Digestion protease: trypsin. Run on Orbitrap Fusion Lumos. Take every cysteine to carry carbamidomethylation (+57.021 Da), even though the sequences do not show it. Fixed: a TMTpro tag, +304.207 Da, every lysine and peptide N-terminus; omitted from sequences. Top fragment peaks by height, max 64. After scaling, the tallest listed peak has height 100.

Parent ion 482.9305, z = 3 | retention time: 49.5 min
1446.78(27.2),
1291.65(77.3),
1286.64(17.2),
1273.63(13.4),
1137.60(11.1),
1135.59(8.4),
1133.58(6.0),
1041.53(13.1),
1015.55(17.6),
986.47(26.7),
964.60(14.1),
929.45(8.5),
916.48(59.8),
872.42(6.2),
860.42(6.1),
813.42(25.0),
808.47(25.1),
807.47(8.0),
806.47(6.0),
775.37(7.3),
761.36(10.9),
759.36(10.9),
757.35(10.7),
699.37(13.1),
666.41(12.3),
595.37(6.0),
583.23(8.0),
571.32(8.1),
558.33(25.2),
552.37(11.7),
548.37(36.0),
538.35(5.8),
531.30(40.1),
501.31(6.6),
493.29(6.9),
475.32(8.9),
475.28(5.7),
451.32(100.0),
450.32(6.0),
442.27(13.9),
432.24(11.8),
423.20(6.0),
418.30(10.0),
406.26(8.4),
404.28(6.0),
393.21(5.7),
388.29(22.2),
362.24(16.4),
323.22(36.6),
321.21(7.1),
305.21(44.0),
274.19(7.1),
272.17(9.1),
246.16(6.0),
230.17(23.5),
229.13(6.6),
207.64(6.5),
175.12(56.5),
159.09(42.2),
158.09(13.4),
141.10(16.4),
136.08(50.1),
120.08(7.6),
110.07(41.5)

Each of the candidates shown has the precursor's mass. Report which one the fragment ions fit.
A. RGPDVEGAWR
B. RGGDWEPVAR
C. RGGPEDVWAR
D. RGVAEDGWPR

Candidate C. b and y ions that find a matching peak: 5 for A, 7 for B, 10 for C and 5 for D.

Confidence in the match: confident
Identified fragments:
- y1, 175.12
- y2, 246.16
- y3, 432.24
- y4, 531.30
- y6, 775.37
- y7, 872.42
- y8, 929.45
- y9, 986.47
- b6, 916.48
- b7, 1015.55
- y1-NH3, 158.09
- y2-NH3, 229.13
- b2-NH3, 501.31
- b3-NH3, 558.33
- p, 1446.78
- W immonium, 159.09
- tag ion, 305.21